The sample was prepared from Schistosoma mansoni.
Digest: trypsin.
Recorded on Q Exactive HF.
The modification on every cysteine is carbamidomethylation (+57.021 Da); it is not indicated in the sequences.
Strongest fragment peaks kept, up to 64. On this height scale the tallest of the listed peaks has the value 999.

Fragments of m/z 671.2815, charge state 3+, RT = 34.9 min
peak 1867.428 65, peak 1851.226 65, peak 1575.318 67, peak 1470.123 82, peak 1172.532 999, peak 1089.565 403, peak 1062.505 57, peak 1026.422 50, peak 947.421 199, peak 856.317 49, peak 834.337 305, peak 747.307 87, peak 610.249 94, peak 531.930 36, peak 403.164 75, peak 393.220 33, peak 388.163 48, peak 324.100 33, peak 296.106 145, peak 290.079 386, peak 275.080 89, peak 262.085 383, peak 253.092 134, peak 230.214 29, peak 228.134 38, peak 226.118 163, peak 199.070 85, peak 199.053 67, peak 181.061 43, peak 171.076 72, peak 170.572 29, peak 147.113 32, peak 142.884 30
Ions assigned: 147.113 = y1; 610.249 = y5; 747.307 = y6; 834.337 = y7; 947.421 = y8; 1172.532 = y10; 290.079 = b2; 403.164 = b3; 262.085 = a2; 226.118 = internal PQ; 228.134 = internal LN; 275.080 = internal NC; 296.106 = internal CY-CO; 324.100 = internal CY; 388.163 = internal LNC
Candidates:
1) CELNCYPQLSHSSCEK [very strong]
Mods: only the fixed ones; Monoisotopic mass: 2010.8234 Da; Error: -0.4 ppm; Explained intensity: 69%; Precursor neutral mass: 2010.823 Da; Residues whose order the peaks leave open: C1-E2, N4-Y6, P7-Q8, S12-E15